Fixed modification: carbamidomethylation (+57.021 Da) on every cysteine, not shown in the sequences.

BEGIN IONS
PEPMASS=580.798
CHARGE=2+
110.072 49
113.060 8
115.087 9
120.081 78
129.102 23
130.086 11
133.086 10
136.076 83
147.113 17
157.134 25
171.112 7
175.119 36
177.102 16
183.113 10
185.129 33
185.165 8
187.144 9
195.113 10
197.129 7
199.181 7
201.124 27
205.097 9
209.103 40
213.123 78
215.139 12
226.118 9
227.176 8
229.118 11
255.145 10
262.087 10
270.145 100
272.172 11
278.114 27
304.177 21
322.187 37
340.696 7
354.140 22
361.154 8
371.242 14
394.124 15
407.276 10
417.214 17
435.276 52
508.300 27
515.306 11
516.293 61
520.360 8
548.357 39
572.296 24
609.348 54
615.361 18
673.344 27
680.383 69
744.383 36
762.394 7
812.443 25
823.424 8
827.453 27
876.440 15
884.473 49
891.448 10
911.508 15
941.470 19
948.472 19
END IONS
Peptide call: (fo)-IAGFATHLM(ox)R (0.85) / something unlisted (0.15)
Mods: formylation on the N-terminus and oxidation on M9; Molecular formula: C51H81N15O14S; Explained intensity: 48%; Bond coverage: 6 of 9; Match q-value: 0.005; Observed mass: 1159.581 Da; Order not shown by the fragments: I1-A2, H7-M9
Fragment annotation: 270.15 (b3) | 213.12 (b2) | 120.08 (imm. F) | 680.38 (y6-CH4SO) | 609.35 (y5-CH4SO) | 884.47 (y8-CH4SO) | 110.07 (imm. H) | 175.12 (y1) | 744.38 (y6) | 185.13 (a2) | 508.30 (y4-CH4SO) | 673.34 (y5) | 827.45 (y7-CH4SO) | 572.30 (y4) | 948.47 (y8) | 417.21 (b4) | 371.24 (y3-CH4SO) | 891.45 (y7) | 195.11 (b2-H2O)

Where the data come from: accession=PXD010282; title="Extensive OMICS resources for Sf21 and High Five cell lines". Species listed for the study: Spodoptera frugiperda and Trichoplusia ni. The sample: strain: Sf21; material: cells; extract: tryptic peptides, high pH reversed-phase prefractionated; method: MaxQuant Andromeda peak list, HCD FTMS. Digestion: trypsin. Processing: isotope clusters collapsed and converted to charge 1; other peaks left as measured.